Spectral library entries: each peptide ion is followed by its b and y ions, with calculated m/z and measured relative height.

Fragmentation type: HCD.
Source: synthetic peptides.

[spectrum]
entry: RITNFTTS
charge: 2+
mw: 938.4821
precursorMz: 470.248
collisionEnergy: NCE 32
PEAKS
106.050; 19 y1
207.098; 43 y2
270.192; 9 b2
367.203; 5 b6 2+
371.240; 12 b3
485.283; 100 b4
632.352; 69 b5
733.399; 42 b6
834.447; 9 b7

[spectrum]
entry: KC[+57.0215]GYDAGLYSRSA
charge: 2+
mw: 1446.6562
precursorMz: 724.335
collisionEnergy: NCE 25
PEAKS
177.087; 4 y2
289.133; 54 b2
333.188; 7 y3
346.154; 7 b3
420.220; 29 y4
509.218; 18 b4
583.283; 41 y5
624.245; 75 b5
636.296; 35 b11 2+
660.288; 68 y12 2+
679.812; 22 b12 2+
695.282; 22 b6
696.367; 13 y6
752.303; 6 b7
753.389; 63 y7
824.426; 100 y8
865.387; 16 b8
939.453; 43 y9
1028.451; 9 b9
1102.516; 12 y10
1115.483; 3 b10
1159.538; 59 y11

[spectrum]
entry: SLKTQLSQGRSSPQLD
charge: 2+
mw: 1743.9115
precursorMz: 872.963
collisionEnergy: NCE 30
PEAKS
134.045; 7 y1
201.123; 12 b2
329.218; 16 b3
430.266; 30 b4
472.240; 46 y4
558.325; 28 b5
637.347; 10 b12 2+
658.334; 6 y12 2+
671.409; 28 b6
749.902; 58 b14 2+
772.905; 66 y14 2+
806.444; 49 b15 2+
859.427; 28 y8
886.499; 9 b8
987.485; 24 y9
1074.517; 100 y10
1186.654; 7 b11
1187.601; 66 y11
1273.686; 34 b12
1315.660; 52 y12
1416.708; 66 y13

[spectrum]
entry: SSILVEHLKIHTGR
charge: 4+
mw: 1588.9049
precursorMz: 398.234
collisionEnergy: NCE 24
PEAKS
175.071; 17 b2
235.627; 3 y4 2+
288.155; 1 b3
292.169; 4 y5 2+
321.195; 5 y8 3+
333.188; 8 y3
356.217; 3 y6 2+
364.209; 7 y9 3+
397.232; 36 y10 3+
412.759; 7 y7 2+
434.926; 100 y11 3+
470.247; 8 y4
472.621; 57 y12 3+
481.288; 24 y8 2+
501.632; 21 y13 3+
545.809; 34 y9 2+
583.331; 9 y5
595.344; 82 y10 2+
651.886; 62 y11 2+
711.426; 8 y6
824.510; 4 y7

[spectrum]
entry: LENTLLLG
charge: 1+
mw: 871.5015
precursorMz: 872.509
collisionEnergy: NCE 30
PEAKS
243.134; 28 b2
357.177; 63 b3
458.225; 100 b4
571.309; 91 b5
684.393; 32 b6